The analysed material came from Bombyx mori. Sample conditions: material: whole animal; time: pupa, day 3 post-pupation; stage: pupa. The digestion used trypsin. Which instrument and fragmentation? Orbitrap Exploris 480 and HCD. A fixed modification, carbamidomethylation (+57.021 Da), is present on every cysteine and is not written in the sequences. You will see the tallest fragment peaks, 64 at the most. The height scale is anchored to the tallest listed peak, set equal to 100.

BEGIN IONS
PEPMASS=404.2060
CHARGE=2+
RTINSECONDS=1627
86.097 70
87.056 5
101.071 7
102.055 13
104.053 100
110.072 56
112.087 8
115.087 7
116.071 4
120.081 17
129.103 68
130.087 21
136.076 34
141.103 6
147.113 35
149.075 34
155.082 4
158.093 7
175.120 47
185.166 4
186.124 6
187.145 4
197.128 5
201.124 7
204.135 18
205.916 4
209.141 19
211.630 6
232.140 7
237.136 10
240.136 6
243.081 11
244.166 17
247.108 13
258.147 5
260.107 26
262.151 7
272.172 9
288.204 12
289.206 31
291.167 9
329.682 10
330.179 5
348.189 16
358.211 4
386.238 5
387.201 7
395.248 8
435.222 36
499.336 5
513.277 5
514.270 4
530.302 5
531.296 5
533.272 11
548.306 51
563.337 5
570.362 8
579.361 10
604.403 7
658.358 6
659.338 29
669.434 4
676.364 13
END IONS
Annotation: 147.113 y(1) +K, 204.135 y(2) +G, 291.167 y(3) +S, 348.189 y(4) +G, 435.222 y(5) +S, 548.306 y(6) +L, 676.364 y(7) +Q, 260.107 b(2) +MQ, 129.103 y(1)-H2O, 130.087 y(1)-NH3, 186.124 y(2)-H2O, 330.179 y(4)-H2O, 658.358 y(7)-H2O, 659.338 y(7)-NH3, 329.682 y(7)-H2O(2+), 243.081 b(2)-NH3, 201.124 internal LS, 240.136 internal LSG-H2O, 258.147 internal LSG, 86.097 imm. L/I, 101.071 imm. Q, 104.053 imm. M
Candidate sequences: {"MQLSGSGK": "99%"}
Formula: C32H58N10O12S
Error: +2.2 ppm
Cleavages seen: 7 of 7
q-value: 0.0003
Source protein: Mitochondrial 2-oxoglutarate/malate carrier protein (101740913, A0A8R2AL72)
Taxon: Bombyx mori
Precursor neutral mass: 806.397 Da